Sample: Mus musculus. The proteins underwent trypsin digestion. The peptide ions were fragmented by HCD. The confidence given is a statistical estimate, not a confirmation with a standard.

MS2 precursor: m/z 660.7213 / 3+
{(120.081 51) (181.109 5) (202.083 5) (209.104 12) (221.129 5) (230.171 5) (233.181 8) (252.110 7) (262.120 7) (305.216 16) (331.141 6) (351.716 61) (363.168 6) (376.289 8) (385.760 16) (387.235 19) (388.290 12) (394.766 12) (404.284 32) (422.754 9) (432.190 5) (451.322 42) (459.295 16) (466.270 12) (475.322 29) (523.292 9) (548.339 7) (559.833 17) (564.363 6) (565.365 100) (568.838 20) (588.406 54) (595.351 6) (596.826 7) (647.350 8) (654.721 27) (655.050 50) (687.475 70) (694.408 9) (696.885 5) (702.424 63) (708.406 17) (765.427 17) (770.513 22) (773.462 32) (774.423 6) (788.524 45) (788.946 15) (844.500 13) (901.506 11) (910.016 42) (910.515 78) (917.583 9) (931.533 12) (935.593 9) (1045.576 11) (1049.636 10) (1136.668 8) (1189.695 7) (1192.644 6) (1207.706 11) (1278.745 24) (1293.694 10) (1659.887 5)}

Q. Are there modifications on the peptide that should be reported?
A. Yes, report a TMTpro tag on the N-terminus and a TMTpro tag on K13.

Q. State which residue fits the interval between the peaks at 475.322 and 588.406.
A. The difference is 113.084, which corresponds to leucine or isoleucine (L/I), residue mass 113.084.

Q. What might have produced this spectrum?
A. {"[+304.2071]-VALVTFNSAAHNK[+304.2071]": 0.99}

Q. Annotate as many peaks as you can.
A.
m/z 120.081: immonium F
m/z 181.109: int. AH-CO
m/z 202.083: int. NS
m/z 209.104: int. AH
m/z 252.110: int. HN
m/z 262.120: int. FN
m/z 305.216: cleaved tag
m/z 351.716: y3++
m/z 363.168: int. TFN
m/z 376.289: a1
m/z 387.235: y4++
m/z 404.284: b1
m/z 422.754: y5++
m/z 451.322: y1
m/z 466.270: y6++
m/z 475.322: b2
m/z 523.292: y7++
m/z 548.339: y2-NH3
m/z 565.365: y2
m/z 588.406: b3
m/z 596.826: y8++
m/z 647.350: y9++
m/z 654.721: precursor-H2O+++
m/z 655.050: precursor-NH3+++
m/z 687.475: b4
m/z 696.885: y10++
m/z 702.424: y3
m/z 708.406: b11++
m/z 765.427: b12++
m/z 770.513: b5-H2O
m/z 773.462: y4
m/z 788.524: b5
m/z 788.946: y12++
m/z 844.500: y5
m/z 917.583: b6-H2O
m/z 931.533: y6
m/z 935.593: b6
m/z 1045.576: y7
m/z 1049.636: b7
m/z 1136.668: b8
m/z 1189.695: b9-H2O
m/z 1192.644: y8
m/z 1207.706: b9
m/z 1278.745: b10
m/z 1293.694: y9

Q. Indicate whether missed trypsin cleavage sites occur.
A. No site was missed.

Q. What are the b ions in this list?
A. b1, b2, b3, b4, b5, b6, b7, b8, b9, b10, b11 and b12.

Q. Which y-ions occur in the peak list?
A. y1, y2, y3, y4, y5, y6, y7, y8, y9, y10 and y12.

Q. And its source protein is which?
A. Cullin-associated NEDD8-dissociated protein 1 (Cand1, Q6ZQ38), residues 1025 to 1037.